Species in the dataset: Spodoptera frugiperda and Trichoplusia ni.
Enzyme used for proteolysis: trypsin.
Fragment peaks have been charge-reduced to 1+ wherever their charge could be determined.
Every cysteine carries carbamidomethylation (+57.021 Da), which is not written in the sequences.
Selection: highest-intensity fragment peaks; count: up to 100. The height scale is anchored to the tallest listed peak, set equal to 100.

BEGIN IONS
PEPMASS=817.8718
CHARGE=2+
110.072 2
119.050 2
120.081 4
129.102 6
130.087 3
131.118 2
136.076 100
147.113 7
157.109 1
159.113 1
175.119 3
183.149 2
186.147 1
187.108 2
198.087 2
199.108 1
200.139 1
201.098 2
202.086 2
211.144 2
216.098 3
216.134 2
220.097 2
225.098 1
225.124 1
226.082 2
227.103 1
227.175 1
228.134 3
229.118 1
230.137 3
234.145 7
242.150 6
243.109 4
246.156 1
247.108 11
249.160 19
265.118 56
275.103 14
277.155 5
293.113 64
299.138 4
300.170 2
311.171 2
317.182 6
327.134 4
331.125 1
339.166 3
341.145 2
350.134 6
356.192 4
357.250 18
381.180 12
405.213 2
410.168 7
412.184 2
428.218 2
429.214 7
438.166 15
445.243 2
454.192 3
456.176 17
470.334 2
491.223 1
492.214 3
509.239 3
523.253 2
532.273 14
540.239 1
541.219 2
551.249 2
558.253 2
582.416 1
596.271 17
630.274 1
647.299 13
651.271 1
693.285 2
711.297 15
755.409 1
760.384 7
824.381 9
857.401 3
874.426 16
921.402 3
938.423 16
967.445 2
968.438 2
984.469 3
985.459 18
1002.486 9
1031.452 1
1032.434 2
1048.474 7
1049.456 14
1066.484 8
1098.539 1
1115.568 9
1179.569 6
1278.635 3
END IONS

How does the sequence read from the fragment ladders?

Neutral mass 1633.729 Da (precursor m/z 817.8718, 2+).

y ions, from the C-terminus, starting at water plus a proton (19.018):
y1 147.113: +128.095 = K
y2 234.145: +87.032 = S
y3 381.180: +147.035 = M(+15.99)
y4 509.239: +128.059 = Q
y5 596.271: +87.032 = S
y6 711.297: +115.026 = D
y7 824.381: +113.084 = L/I
y8 938.423: +114.042 = N
y9 1066.484: +128.061 = Q
y10 1179.569: +113.085 = L/I
The whole peptide (MH+) lies 455.17 above the last y ion, matching a stretch of undetermined residues

b ladder, starting at 1.007 for a proton, read from the N-terminus:
b2 293.113: +292.106 = a gap (could be E + Y, in either order)
b3 456.176: +163.063 = Y

Result: [292.106]YLQNLDSQM[Oxidation]SK, incomplete where a mass is shown. Any L could be I.

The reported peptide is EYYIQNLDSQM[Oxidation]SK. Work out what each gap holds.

EY weighs 292.106, for the gap of 292.106.
Peptide mass: 1633.729 Da (calculated).

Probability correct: 99%
Ions assigned:
147.113: y1
234.145: y2
381.180: y3
509.239: y4
596.271: y5
711.297: y6
824.381: y7
938.423: y8
1066.484: y9
1179.569: y10
293.113: b2
456.176: b3
129.102: y1-H2O
130.087: y1-NH3
216.134: y2-H2O
317.182: y3-CH4SO
445.243: y4-CH4SO
491.223: y4-H2O
492.214: y4-NH3
532.273: y5-CH4SO
647.299: y6-CH4SO
693.285: y6-H2O
760.384: y7-CH4SO
874.426: y8-CH4SO
921.402: y8-NH3
1002.486: y9-CH4SO
1048.474: y9-H2O
1049.456: y9-NH3
1115.568: y10-CH4SO
1278.635: y11-CH4SO
275.103: b2-H2O
438.166: b3-H2O
551.249: b4-H2O
265.118: a2
198.087: SQ-H2O internal
200.139: NL-CO internal
216.098: SQ internal
228.134: NL internal
229.118: LD internal
242.150: IQ internal
243.109: QN internal
249.160: YI-CO internal
277.155: YI internal
299.138: YY-CO internal
327.134: YY internal
331.125: DSQ internal
356.192: IQN internal
405.213: YIQ internal
136.076: imm(Y)